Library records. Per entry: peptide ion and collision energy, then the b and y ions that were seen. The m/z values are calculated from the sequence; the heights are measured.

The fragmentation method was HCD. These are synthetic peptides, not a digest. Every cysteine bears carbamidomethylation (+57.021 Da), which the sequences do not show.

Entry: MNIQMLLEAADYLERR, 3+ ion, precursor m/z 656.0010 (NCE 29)
166.1137,20[y2^2] 175.1190,40[y1] 246.0907,740[b2] 331.2201,60[y2] 359.1747,170[b3]
368.7086,70[y5^2] 487.2333,40[b4] 497.2592,60[y8^2] 561.7805,90[y9^2] 618.3226,230[y10^2]
674.8646,400[y11^2] 736.4100,120[y5] 740.3848,890[y12^2] 804.4141,1000[y13^2] 860.9562,810[y14^2]
917.9777,410[y15^2]

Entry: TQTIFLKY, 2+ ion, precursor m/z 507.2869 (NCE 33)
182.0812,1000[y1] 230.1135,980[b2] 310.1761,910[y2] 331.1612,190[b3] 423.2602,270[y3]
444.2453,40[b4] 570.3286,400[y4] 591.3137,50[b5] 683.4127,150[y5] 784.4603,500[y6]
912.5189,30[y7]

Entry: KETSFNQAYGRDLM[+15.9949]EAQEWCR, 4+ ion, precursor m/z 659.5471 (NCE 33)
175.1190,1000[y1] 258.1448,130[b2] 261.1181,43[y3^2] 335.1496,217[y2] 354.1716,203[b6^2]
359.1925,101[b3] 389.6687,29[y5^2] 418.2009,145[b7^2] 428.2107,101[b11^3] 446.2245,246[b4]
453.7194,58[b8^2] 521.2289,594[y3] 535.2511,29[b9^2] 593.2930,362[b5] 641.8124,58[b11^2]
650.2715,594[y4] 699.3259,116[b12^2] 707.3359,217[b6] 755.8679,145[b13^2] 778.3301,797[y5]
783.8430,145[y12^2] 829.3856,145[b14^2] 835.3945,174[b7] 849.3672,159[y6] 865.3747,478[y13^2]
893.9069,174[b15^2] 900.8932,188[y14^2] 906.4316,130[b8] 929.4254,58[b16^2] 978.4098,87[y7]
993.4547,58[b17^2]

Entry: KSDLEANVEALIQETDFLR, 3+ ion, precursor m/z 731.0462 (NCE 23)
175.1190,125[y1] 288.2030,125[y2] 435.2714,62[y3] 454.7273,125[y7^2] 493.7431,125[b9^2]
511.2693,125[y8^2] 529.2617,438[b10^2] 550.2984,188[y4] 585.8037,375[b11^2] 642.3457,250[b12^2]
651.3461,438[y5] 717.3854,62[y12^2] 758.3679,125[b7] 770.8963,62[b14^2] 780.3887,500[y6]
857.4363,125[b8] 908.4472,1000[y7] 986.4789,188[b9] 1021.5313,375[y8] 1057.5160,500[b10]
1134.6154,62[y9] 1170.6001,562[b11] 1283.6842,188[b12]

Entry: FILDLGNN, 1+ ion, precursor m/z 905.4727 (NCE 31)
133.0608,70[y1] 247.1037,210[y2] 261.1598,1000[b2] 304.1252,210[y3] 374.2438,170[b3]
417.2092,190[y4] 489.2708,960[b4] 602.3548,50[b5] 645.3203,70[y6] 659.3763,70[b6]

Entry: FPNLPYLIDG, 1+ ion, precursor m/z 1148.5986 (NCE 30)
245.1284,340[b2] 359.1714,990[b3] 417.2344,70[y4] 472.2554,850[b4] 569.3082,70[b5]
677.3505,1000[y6] 732.3715,390[b6] 790.4345,120[y7] 845.4556,310[b7] 958.5397,150[b8]
1073.5667,90[b9]

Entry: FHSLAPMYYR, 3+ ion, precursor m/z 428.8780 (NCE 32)
175.1190,340[y1] 251.1264,20[y3^2] 285.1346,390[b2] 327.1739,40[b6^2] 338.1823,310[y2]
365.1731,180[y5^2] 372.1666,240[b3] 485.2507,110[b4] 501.2456,1000[y3] 556.2878,580[b5]
632.2861,660[y4] 653.3406,20[b6] 729.3389,250[y5]

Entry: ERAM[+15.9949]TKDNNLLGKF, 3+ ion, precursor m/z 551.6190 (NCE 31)
166.0863,1000[y1] 286.1510,205[b2] 294.1812,409[y2] 351.2027,705[y3] 367.1867,45[b6^2]
424.7002,273[b7^2] 464.2867,568[y4] 481.7216,227[b8^2] 504.2235,295[b4] 538.7431,455[b9^2]
577.3708,182[y5] 595.2852,591[b10^2] 605.2712,250[b5] 648.8345,114[y11^2] 651.8271,545[b11^2]
680.3379,545[b12^2] 691.4138,136[y6] 733.3661,159[b6] 744.3854,568[b13^2] 762.4036,136[y13^2]
805.4567,114[y7] 848.3931,68[b7] 920.4836,205[y8]